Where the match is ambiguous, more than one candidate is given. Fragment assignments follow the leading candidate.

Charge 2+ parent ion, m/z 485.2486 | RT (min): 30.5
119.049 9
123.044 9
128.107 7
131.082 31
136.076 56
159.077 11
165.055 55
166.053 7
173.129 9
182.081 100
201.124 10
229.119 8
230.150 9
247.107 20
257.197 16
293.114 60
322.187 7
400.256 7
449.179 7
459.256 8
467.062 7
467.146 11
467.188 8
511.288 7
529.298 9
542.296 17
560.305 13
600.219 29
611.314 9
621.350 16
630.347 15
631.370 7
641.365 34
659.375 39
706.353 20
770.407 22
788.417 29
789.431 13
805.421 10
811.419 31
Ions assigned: 182.081 (y1), 811.419 (y7), 159.077 (b2), 459.256 (b5), 560.305 (b6), 659.375 (b7), 788.417 (b8), 293.114 (y2-H2O), 542.296 (b6-H2O), 641.365 (b7-H2O), 770.407 (b8-H2O), 131.082 (a2), 173.129 (internal TV-CO), 201.124 (internal TV), 229.119 (internal VE), 230.150 (internal TK), 400.256 (internal KATV), 136.076 (immonium Y)
Sequence: SATKATVEY [99%]
Formula: C42H68N10O16 | Calculated mass: 968.4815 Da | Mass error: +1.2 ppm | Explained intensity: 62% | Backbone bonds with an ion: 5 of 8 | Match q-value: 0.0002 | From protein: Centromere-associated protein E (CENPE, Q02224) | Protein's organism: Homo sapiens | Precursor neutral mass: 968.483 Da | Order not fixed by the main ion series: S1-A2, T3-A5

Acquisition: Sampled organism(s): Homo sapiens. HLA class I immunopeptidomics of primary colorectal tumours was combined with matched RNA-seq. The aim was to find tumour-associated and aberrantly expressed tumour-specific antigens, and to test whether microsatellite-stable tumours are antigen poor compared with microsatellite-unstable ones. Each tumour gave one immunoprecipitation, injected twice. Sample details: material: primary tumor tissue (sigmoid colon); clinical group: colon adenocarcinoma; extract: HLA class I peptides (W6/32 immunoprecipitation). No protease digestion was performed before the peptides were measured. Instrument | Orbitrap Ascend.